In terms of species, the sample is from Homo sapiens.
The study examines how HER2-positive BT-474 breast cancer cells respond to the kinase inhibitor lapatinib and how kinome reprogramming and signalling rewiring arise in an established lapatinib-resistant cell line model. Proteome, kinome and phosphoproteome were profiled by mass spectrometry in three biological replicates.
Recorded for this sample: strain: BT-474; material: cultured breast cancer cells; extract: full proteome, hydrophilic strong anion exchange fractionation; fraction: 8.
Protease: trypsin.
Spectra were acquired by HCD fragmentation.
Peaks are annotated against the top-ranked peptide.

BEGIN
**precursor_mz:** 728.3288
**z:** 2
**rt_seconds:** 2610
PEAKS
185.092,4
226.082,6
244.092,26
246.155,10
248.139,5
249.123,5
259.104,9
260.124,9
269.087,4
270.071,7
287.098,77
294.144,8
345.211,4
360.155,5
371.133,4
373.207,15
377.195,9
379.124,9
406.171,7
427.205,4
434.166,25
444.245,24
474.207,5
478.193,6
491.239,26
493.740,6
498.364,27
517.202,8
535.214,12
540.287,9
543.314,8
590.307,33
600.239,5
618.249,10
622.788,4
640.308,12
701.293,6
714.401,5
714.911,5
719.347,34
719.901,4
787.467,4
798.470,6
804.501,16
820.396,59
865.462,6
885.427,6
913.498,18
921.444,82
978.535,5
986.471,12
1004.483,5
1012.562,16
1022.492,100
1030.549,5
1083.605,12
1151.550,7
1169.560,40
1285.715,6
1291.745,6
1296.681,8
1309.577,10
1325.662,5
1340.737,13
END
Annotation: y2 +AR at 246.155, y3 +M at 377.195, y4 +N at 491.239, y5 +V at 590.307, y6 +E at 719.347, y7 +T at 820.396, y8 +T at 921.444, y9 +T at 1022.492, y10 +F at 1169.560, b2 +[Carbamyl]-DQ at 287.098, b3 +F at 434.166, b4 +T at 535.214, y4-17 at 474.207, y9-18 at 1004.483, y10-18 at 1151.550, y11-18(2+) at 640.308, b2-18 at 269.087, b2-17 at 270.071, b4-18 at 517.202, b5-18 at 618.249, a2 at 259.104, a3 at 406.171, internal-FT at 249.123
Rank 1: [Carbamyl]-DQFTTTEVNMAR 99%
Molecular formula: C59H94N18O23S; Error: -2.0 ppm; Bonds covered: 9 of 11; Measured neutral mass: 1454.643 Da